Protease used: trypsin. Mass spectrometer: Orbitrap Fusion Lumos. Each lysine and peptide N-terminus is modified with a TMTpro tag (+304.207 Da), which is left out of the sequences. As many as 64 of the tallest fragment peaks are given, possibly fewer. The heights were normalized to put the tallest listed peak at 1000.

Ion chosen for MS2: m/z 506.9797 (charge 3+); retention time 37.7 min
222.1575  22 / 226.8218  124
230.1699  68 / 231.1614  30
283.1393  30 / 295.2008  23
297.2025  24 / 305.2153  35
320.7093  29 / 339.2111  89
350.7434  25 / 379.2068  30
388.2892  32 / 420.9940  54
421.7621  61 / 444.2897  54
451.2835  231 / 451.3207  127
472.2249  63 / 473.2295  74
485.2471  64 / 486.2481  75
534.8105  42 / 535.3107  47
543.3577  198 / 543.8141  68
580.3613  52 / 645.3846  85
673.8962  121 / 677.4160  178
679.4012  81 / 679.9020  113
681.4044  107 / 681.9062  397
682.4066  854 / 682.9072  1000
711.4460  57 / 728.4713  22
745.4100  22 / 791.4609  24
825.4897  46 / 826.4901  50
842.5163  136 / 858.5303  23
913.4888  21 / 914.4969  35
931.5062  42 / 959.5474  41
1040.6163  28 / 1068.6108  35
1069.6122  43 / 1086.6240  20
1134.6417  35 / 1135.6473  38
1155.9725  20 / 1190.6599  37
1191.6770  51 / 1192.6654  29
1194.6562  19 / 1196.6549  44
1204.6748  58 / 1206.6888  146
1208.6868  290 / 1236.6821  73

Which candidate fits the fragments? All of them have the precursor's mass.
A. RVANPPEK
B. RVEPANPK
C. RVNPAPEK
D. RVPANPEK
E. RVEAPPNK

RVPANPEK, labeled D. Matched b and y fragment ions: 10 for A, 5 for B, 10 for C, 12 for D and 5 for E.

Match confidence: 0.99
Ion assignments:
  231.1614 b1++
  305.2153 intact tag
  320.7093 b3-NH3++
  339.2111 y3++
  421.7621 b5++
  451.3207 y1+
  534.8105 b7++
  535.3107 b7++ 13C
  543.3577 b2-NH3+
  580.3613 y2+
  677.4160 y3+
  711.4460 b4-NH3+
  728.4713 b4+
  791.4609 y4+
  825.4897 b5-NH3+
  842.5163 b5+
  959.5474 y6+
  1040.6163 a7+
  1068.6108 b7+
  1069.6122 b7+ 13C